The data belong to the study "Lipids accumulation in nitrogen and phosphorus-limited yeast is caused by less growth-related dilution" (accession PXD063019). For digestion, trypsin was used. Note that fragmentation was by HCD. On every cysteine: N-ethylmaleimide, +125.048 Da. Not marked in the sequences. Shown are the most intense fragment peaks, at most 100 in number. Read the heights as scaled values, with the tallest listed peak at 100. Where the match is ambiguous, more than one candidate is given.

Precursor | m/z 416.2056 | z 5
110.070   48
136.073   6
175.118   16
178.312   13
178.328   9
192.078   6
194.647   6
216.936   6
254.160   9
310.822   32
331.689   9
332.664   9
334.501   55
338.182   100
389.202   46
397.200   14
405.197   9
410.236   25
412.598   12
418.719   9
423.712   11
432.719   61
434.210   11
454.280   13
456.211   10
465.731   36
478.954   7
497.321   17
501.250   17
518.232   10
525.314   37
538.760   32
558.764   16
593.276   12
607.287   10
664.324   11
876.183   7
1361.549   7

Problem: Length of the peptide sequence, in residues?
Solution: 18 residues.

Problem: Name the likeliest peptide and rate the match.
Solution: RPLSAHDSPDAHRSPDYR 0.99

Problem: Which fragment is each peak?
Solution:
175.118  y1
338.182  y2
397.200  y6^2+
465.731  y7^2+
310.822  y7^3+
501.250  y8^2+
334.501  y8^3+
558.764  y9^2+
607.287  y10^2+
405.197  y10^3+
434.210  y11^3+
518.232  y13^3+
254.160  b2
454.280  b4
525.314  b5
331.689  b6^2+
389.202  b7^2+
432.719  b8^2+
538.760  b10^2+
423.712  b8-18^2+
497.321  a5
412.598  precursor-18^5+
110.070  imm. H
136.073  imm. Y

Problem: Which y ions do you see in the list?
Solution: y1, y2, y6, y7, y8, y9, y10, y11 and y13.

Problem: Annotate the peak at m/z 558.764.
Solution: The ion at m/z 558.764 is y9^2+, corresponding to the last 9 residues (DAHRSPDYR), charge 2+.

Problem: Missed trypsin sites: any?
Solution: 1, C-terminal to R13.

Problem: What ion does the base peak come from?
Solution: For m/z 338.182, the assignment is y2: the last 2 residues (YR), charge 1+.